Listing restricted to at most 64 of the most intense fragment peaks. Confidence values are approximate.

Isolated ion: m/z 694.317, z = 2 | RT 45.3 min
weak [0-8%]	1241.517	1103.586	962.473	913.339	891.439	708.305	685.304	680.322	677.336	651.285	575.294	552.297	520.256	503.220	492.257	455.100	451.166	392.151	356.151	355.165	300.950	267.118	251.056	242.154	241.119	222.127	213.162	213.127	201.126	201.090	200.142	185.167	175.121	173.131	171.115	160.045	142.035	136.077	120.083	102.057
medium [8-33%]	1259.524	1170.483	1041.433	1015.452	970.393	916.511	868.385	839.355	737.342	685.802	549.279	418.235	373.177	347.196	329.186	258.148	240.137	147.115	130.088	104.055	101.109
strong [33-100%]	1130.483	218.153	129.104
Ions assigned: {"147.115": "y_1", "218.153": "y_2", "347.196": "y_3", "418.235": "y_4", "549.279": "y_5", "680.322": "y_6", "737.342": "y_7", "868.385": "y_8", "1015.452": "y_9", "1130.483": "y_10", "1259.524": "y_11", "258.148": "b_2", "373.177": "b_3", "651.285": "b_5", "708.305": "b_6", "839.355": "b_7", "970.393": "b_8", "1041.433": "b_9", "1170.483": "b_10", "1241.517": "b_11", "129.104": "y_1-H2O", "130.088": "y_1-NH3", "200.142": "y_2-H2O", "201.126": "y_2-NH3", "329.186": "y_3-H2O", "240.137": "b_2-H2O", "241.119": "b_2-NH3", "355.165": "b_3-H2O", "356.151": "b_3-NH3", "503.220": "b_4-NH3", "101.109": "a_1", "685.304": "parent-H2O(2+)", "685.802": "parent-NH3(2+)", "201.090": "internal AE", "392.151": "internal EDF", "102.057": "immonium E", "104.055": "immonium M", "120.083": "immonium F"}
Top hit: KEDFMGMMAEAK
Match probability: 0.99
Mods: none; Calculated monoisotopic mass: 1386.5982 Da; Intensity explained: 84%; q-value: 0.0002; Source protein: DegV family protein (RAK27_17805, A0AAW9K8J9); Species: Carnobacterium maltaromaticum; Residues whose order the peaks leave open: none

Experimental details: The sample: material: bacterial cells; medium: meat simulation medium; time: exponential growth phase. Digest: trypsin. The mass spectrometer used was Q Exactive HF-X, with HCD as the fragmentation method.